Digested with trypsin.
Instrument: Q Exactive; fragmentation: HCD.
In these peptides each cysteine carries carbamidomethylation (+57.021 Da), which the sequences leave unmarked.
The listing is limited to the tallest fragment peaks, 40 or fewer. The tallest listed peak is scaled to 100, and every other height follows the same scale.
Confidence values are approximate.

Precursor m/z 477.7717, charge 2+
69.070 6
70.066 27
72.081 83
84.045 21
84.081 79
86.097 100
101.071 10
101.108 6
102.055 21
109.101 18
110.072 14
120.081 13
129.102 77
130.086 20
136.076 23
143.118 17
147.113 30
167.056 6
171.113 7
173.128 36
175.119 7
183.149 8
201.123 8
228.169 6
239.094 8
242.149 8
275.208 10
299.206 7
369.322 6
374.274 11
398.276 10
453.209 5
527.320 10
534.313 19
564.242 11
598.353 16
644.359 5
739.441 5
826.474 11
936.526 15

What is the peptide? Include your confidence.
QSHLDVKK (secure)

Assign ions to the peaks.
86.097,imm(L/I)
72.081,imm(V)
84.081,imm(K-NH3)
129.102,y1-H2O
147.113,y1
84.045,imm(Q-NH3)
130.086,y1-NH3
110.072,imm(H)
564.242,b5-NH3
374.274,y3
826.474,y7
275.208,y2
101.071,a1
101.108,imm(K)
453.209,int(SHLD)
739.441,y6

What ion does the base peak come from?
Ion imm(L/I) is the peak at m/z 86.097: the immonium ion of leucine or isoleucine.

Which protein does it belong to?
Partner and localizer of BRCA2 (PALB2, Q86YC2), residues 430 to 437.

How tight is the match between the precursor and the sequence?
Since the calculated m/z is 477.7720, the error works out to -0.6 ppm.